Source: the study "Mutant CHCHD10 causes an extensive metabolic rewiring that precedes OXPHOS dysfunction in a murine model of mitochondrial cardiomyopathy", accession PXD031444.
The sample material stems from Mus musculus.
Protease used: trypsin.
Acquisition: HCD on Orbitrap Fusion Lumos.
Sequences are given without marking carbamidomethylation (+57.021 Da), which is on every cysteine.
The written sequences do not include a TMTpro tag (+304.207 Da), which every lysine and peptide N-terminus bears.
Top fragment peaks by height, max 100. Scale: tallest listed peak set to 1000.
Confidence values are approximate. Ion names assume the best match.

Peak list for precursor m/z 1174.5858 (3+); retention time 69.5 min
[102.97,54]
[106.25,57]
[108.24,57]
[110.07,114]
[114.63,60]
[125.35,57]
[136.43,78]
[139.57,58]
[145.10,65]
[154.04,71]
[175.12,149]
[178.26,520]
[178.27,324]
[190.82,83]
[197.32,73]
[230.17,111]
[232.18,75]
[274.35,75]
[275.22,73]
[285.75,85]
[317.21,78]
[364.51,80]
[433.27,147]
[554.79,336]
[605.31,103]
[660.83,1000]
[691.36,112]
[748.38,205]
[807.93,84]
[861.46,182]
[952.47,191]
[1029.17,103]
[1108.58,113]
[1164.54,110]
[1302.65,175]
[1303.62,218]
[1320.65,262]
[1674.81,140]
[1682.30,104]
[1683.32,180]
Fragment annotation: [(175.12, "y(1)"), (952.47, "y(7)"), (1108.58, "y(8)"), (554.79, "y(8)^2"), (1320.65, "y(10)"), (660.83, "y(10)^2"), (433.27, "b(1)"), (691.36, "b(3)"), (748.38, "b(4)"), (861.46, "b(5)"), (1302.65, "y(10)-H2O"), (1303.62, "y(10)-NH3"), (605.31, "b(9)-H2O^2"), (110.07, "imm. H")]
Rank 1: QEEGLHAGTMLTTLTAQDPDRYMQQNIR (strong, 90%)
Precursor error: -0.2 ppm | Explained intensity: 54% | Bonds covered: 8 of 27 | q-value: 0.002 | Organism: Mus musculus | Residues the ladder does not order: H6-D18, P19-D20, Y22-I27